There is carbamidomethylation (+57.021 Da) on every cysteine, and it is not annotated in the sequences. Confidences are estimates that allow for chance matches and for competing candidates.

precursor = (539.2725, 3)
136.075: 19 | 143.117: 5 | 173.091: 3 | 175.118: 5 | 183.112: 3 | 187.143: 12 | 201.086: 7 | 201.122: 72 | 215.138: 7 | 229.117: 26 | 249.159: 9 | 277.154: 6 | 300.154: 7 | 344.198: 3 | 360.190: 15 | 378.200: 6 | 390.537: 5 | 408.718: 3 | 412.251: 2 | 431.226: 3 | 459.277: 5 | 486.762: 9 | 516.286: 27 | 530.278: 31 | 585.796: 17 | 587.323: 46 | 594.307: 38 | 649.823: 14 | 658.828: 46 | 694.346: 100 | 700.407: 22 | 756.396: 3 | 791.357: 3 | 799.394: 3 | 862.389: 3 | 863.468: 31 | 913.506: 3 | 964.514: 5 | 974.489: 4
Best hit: DLAEQSGVELDRAGR (prob. 0.99)
Modifications: none
Formula: C65H110N22O26
Monoisotopic mass: 1614.7962 Da
Explained intensity: 61%
Bond coverage: 9 of 14
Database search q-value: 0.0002
Protein: NADH:ubiquinone reductase (non-electrogenic) (ndh, A0QYD6)
Residues: 285-299
Neutral mass: 1614.796 Da
Labelled peaks: AE-28 internal at 173.09, y1 at 175.12, AE internal at 201.09, a2 at 201.12, b2 at 229.12, b3 at 300.15, y6^2+ at 344.20, y7^2+ at 408.72, y4 at 459.28, y9^2+ at 486.76, y10^2+ at 530.28, y11-17^2+ at 585.80, y11^2+ at 594.31, y12-18^2+ at 649.82, y12^2+ at 658.83, y13^2+ at 694.35

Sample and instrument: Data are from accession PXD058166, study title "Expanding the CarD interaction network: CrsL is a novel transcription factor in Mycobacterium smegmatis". Taxon: Mycolicibacterium smegmatis. Recorded for this sample: material: cells; genotype: wild type (untagged); time: stationary phase (24 h); medium: Middlebrook 7H9 with 0.2% glycerol and 0.05% Tween 80; extract: anti-FLAG immunoprecipitation eluate. Proteolysis: trypsin. How were the spectra acquired? On Orbitrap Fusion Lumos, using HCD.